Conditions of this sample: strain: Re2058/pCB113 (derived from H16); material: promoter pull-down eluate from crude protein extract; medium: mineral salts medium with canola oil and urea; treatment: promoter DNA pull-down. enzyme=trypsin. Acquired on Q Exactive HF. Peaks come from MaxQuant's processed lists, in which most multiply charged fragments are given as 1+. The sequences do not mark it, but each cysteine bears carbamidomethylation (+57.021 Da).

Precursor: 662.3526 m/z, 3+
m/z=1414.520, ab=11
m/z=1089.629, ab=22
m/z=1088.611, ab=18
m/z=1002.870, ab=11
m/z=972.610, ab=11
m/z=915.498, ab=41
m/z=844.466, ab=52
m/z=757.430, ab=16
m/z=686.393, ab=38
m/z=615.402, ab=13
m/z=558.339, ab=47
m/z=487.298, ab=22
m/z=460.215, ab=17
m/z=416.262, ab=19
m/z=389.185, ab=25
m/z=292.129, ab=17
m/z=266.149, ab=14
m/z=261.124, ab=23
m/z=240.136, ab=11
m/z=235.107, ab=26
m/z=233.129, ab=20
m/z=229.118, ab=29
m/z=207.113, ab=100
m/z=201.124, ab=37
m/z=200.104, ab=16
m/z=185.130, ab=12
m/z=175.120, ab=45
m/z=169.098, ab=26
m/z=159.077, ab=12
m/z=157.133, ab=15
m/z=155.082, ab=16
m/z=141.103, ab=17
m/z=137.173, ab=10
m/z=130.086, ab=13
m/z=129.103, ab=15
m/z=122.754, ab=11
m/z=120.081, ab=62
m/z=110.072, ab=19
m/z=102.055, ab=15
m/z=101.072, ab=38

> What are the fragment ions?
ion	m/z
y8+	844.466
y5+	558.339
y1+	175.120
y9+	915.498
y6+	686.393
Q immonium	101.072
a2+	201.124
b2+	229.118
internal-PYQ	389.185
y4+	487.298
y3+	416.262
y7+	757.430
internal-PAP	266.149

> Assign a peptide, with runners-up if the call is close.
IDPAPYQATLASAQAALQR (99%)